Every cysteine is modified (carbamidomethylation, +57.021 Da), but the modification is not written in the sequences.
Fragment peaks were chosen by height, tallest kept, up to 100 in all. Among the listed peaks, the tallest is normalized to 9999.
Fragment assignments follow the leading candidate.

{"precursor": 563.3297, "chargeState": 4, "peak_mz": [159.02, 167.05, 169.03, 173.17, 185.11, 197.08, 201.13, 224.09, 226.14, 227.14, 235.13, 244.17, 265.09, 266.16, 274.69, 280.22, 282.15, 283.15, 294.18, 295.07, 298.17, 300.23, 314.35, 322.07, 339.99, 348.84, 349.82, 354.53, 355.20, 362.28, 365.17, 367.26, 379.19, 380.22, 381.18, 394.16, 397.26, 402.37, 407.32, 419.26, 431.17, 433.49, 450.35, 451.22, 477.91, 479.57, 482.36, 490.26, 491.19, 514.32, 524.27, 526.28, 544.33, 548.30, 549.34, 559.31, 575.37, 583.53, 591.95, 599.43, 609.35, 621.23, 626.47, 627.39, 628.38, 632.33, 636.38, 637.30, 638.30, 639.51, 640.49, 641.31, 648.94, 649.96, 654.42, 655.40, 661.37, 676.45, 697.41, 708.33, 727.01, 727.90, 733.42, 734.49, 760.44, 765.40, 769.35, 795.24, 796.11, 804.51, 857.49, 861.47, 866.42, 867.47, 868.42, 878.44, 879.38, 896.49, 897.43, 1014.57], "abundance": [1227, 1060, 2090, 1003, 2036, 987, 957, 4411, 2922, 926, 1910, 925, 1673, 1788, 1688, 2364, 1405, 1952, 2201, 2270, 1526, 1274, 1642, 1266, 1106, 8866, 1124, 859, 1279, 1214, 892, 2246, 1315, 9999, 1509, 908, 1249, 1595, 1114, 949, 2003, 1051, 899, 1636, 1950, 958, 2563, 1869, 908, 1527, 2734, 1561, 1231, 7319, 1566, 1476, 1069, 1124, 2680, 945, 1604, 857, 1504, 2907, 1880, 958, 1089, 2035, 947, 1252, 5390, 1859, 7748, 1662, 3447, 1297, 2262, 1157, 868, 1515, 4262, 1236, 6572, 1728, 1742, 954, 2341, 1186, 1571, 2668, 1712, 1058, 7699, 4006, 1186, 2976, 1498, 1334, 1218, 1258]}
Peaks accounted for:
283.15	y2
380.22	y3
451.22	y4
548.30	y5
661.37	y6
760.44	y7
857.49	y8
298.17	b2
524.27	b4
637.30	b5
708.33	b6
765.40	b7
878.44	b8
1014.57	b9
591.95	b11²⁺
648.94	b12²⁺
697.41	b13²⁺
266.16	y2-NH3
861.47	b8-NH3
381.18	y3 M+1
549.34	y5 M+1
638.30	b5 M+1
879.38	b8 M+1
Potential peptides:
- MR(+10.01)PEIAGLK(+8.01)PANPPVLPAPQK(+8.01) (0.99)
Calculated mass: 2249.2928 Da
Bond coverage: 16 of 20
Source protein: Endoplasmic reticulum mannosyl-oligosaccharide 1,2-alpha-mannosidase (MAN1B1, Q9UKM7)
Protein's organism: Homo sapiens
Observed mass: 2249.290 Da
Order not fixed by the main ion series: M1-R2, P3-E4, P10-A11, Q20-K21

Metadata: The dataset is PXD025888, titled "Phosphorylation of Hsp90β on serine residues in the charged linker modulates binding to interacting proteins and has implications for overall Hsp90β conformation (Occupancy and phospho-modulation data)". The material is from Homo sapiens. Mass spectrometer used: Orbitrap Fusion. Fragment m/z values are accurate only to about 0.5.